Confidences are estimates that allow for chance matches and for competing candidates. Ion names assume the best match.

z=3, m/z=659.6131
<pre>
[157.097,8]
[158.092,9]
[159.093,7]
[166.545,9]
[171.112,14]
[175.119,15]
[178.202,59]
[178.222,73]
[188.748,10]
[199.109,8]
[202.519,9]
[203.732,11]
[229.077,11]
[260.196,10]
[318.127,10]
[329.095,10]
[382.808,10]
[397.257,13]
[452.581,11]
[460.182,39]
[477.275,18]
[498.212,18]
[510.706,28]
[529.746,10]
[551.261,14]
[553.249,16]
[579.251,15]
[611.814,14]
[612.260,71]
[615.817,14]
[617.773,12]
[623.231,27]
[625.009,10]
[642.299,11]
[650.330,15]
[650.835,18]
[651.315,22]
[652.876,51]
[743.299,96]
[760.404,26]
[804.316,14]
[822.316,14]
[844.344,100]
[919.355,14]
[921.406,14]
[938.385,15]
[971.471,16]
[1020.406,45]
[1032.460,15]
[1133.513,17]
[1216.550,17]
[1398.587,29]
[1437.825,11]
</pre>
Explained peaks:
158.09,y(1)-NH3
171.11,a(2)
175.12,y(1)
199.11,b(2)
318.13,y(2)-NH3
498.21,y(3)
510.71,b(9)++
551.26,a(5)
579.25,b(5)
612.26,y(4)
617.77,b(11)++
743.30,y(5)
844.34,y(6)
938.39,y(15)++
1020.41,b(9)
1398.59,y(11)
Match: TPENHPNDDLTMNYC(+57.02)R
Confidence: firm
Lower-ranked matches: none
Mods: carbamidomethylation on C15
Theoretical neutral mass: 1975.8153 Da
Error: +1.1 ppm
Explained intensity: 43%
Backbone bonds with an ion: 9 of 15
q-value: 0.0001
Organism: Macaca mulatta
Residues whose order the peaks leave open: E3-H5, P6-D9, Y14-C15

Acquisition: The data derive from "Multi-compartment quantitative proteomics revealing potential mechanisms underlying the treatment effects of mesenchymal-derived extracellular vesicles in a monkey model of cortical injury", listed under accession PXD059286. Source species: Macaca mulatta. Conditions of this sample: material: depleted plasma; health: cortical injury of primary motor cortex; time: 14 days after injury (before second infusion). Digest: trypsin. These are HCD spectra acquired on Orbitrap Fusion Lumos.